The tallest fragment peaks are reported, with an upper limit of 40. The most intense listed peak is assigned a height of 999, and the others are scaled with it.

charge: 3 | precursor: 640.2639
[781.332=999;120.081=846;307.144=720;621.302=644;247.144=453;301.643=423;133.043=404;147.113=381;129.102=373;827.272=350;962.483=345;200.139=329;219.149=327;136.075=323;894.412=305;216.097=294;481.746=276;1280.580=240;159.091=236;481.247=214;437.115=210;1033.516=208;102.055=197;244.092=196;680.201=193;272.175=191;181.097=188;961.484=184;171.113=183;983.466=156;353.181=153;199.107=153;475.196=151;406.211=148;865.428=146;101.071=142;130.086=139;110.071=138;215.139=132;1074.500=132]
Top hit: NEC[Carbamidomethyl]EM[Oxidation]FPTIC[Carbamidomethyl]GSAVC[Carbamidomethyl]K
Probability correct: 99%
PTMs: carbamidomethylation on C3, oxidation on M5, carbamidomethylation on C10 and carbamidomethylation on C15
Elemental formula: C77H123N21O28S4
Intensity explained: 61%
Neutral mass: 1917.770 Da
Stretches of unproven order: N1-E2, C3-M5, P7-T8, G11-A13
Identified fragments: 781.33 is y7; 120.08 is imm(F); 307.14 is y2; 621.30 is y6; 133.04 is imm(C(cam)); 147.11 is y1; 129.10 is y1-H2O; 827.27 is b6; 894.41 is y8; 216.10 is a2; 437.12 is int(C[Carbamidomethyl]EM[Oxidation]); 102.06 is imm(E); 244.09 is b2; 680.20 is b5; 181.10 is int(PT-H2O); 171.11 is int(AV); 199.11 is int(PT); 406.21 is y3; 130.09 is y1-NH3; 215.14 is int(TI); 1074.50 is y10-H2O

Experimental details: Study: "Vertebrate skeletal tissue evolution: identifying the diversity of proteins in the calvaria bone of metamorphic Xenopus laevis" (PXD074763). Species: Xenopus laevis. Sample details: material: calvaria bone (frontoparietal); time: stage NF60 (metamorphic tadpole). Protease for the digest: trypsin. Measurements were performed with Q Exactive HF-X as the instrument. Fragment m/z values are singly charged equivalents where a charge could be assigned, and as recorded otherwise.